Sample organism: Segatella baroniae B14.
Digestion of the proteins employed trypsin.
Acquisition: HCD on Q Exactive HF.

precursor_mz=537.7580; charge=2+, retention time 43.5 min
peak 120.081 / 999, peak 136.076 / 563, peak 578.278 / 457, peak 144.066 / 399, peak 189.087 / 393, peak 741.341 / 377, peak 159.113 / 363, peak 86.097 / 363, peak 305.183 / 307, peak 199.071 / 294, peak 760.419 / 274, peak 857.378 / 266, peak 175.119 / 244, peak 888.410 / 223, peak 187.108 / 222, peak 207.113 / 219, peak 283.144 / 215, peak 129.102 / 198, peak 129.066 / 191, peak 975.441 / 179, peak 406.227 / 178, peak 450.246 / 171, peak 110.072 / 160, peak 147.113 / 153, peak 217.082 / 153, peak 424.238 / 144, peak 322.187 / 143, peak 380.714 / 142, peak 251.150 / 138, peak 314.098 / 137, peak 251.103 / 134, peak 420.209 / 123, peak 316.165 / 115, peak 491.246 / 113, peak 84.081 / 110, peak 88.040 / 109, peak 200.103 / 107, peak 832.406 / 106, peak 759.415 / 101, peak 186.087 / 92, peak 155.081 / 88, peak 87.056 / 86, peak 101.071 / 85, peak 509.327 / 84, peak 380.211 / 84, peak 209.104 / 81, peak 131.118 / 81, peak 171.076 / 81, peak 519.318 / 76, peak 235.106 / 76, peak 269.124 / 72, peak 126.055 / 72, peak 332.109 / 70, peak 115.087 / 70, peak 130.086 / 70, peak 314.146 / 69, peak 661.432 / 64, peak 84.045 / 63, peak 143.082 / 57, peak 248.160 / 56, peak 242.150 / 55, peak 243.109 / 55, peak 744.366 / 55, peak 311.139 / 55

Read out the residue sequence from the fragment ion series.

Since the precursor at m/z 537.7580 has charge 2+, its neutral mass is 1073.501 Da.

y ions in order from the C-terminus, measured from water plus a proton (19.018):
y1 147.113: +128.095 = K
y2 248.160: +101.047 = T
y3 305.183: +57.023 = G
y4 420.209: +115.026 = D
y5 491.246: +71.037 = A
y6 578.278: +87.032 = S
y7 741.341: +163.063 = Y
y8 888.410: +147.069 = F
y9 975.441: +87.031 = S
Step from the last y ion to MH+: 99.07 = V

We match the spectrum to VSFYSADGTK, calculated mass 1073.503 Da.

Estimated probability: 0.99
Assigned peaks: 84.081 is immonium K-17; 88.040 is immonium D; 120.081 is immonium F; 129.102 is y1-18; 130.086 is y1-17; 136.076 is immonium Y; 147.113 is y1; 159.113 is a2; 187.108 is b2; 248.160 is y2; 305.183 is y3; 316.165 is b3-18; 420.209 is y4; 491.246 is y5; 578.278 is y6; 741.341 is y7; 888.410 is y8; 975.441 is y9